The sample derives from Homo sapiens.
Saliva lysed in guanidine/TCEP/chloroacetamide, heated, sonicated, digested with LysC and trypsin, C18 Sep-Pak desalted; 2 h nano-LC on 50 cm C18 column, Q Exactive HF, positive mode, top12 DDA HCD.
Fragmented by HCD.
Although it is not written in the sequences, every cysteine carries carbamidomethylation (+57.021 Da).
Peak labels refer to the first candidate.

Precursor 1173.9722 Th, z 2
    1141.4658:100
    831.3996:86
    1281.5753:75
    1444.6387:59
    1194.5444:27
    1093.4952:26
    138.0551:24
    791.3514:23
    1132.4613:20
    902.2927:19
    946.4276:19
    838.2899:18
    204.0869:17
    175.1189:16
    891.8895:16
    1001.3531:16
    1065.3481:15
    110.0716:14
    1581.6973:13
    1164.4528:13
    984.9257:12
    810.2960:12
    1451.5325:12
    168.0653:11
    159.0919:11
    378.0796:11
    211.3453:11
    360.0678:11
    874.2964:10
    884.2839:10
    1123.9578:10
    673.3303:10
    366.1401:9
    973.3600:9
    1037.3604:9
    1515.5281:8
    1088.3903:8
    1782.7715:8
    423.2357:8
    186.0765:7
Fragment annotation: 110.0716 [immonium H]; 159.0919 [immonium W]; 175.1189 [y1]; 423.2357 [y3]; 673.3303 [y5]; 791.3514 [y13^2+]; 831.3996 [y7]; 891.8895 [y16^2+]; 946.4276 [y8]; 984.9257 [y17^2+]; 1093.4952 [y9]; 1194.5444 [y10]; 1281.5753 [y11]; 1444.6387 [y12]; 1581.6973 [y13]; 1782.7715 [y16]
Proposed sequence: CSMWGGSHYSTFDGTSYTFR
Certainty: fairly high
Other possibilities: nothing close
PTMs: only the fixed ones
Formula: C103H139N27O33S2
Calculated monoisotopic mass: 2345.9470 Da
Share of listed intensity explained: 52%
Source protein: Mucin-5B (MUC5B, Q9HC84)
Protein positions: 5075-5094
Observed mass: 2345.930 Da
Stretches of unproven order: C1-M3, G5-S7, G14-T15, S16-Y17, T18-F19